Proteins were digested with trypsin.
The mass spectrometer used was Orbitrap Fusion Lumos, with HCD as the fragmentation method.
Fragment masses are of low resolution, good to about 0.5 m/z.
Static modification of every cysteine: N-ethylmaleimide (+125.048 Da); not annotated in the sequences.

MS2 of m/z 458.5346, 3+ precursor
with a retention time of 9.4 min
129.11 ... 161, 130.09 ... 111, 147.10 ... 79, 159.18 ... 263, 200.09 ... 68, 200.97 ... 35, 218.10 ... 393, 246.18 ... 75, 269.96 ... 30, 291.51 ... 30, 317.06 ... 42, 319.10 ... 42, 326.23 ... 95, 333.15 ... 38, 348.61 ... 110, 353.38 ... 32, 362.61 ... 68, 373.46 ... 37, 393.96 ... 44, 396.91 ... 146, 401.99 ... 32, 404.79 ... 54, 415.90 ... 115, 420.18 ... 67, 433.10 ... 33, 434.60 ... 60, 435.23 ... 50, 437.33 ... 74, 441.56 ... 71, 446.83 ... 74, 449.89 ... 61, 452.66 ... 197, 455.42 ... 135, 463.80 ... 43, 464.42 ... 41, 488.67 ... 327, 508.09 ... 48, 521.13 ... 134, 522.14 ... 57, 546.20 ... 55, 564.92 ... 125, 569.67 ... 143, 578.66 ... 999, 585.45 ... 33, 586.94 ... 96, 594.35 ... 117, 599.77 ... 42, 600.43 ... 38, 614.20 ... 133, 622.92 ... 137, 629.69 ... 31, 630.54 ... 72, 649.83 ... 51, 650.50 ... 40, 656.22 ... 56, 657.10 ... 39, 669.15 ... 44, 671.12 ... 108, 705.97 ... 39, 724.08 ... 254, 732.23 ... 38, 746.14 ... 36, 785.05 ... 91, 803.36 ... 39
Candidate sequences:
- DAERDHWMDAK (confident)
Formula: C57H84N18O20S; Precursor mass error: -0.7 ppm; Share of listed intensity explained: 48%
Marked peaks: y1-H2O = 129.11; y1 = 147.10; Imm-W = 159.18; y2 = 218.10; y3 = 333.15; b6++ = 362.61; prec-H2O+++ = 452.66; b7++ = 455.42; b9-H2O++ = 569.67; b9++ = 578.66; b5 = 586.94; y9++ = 594.35; b10++ = 614.20; y10++ = 629.69; b6 = 724.08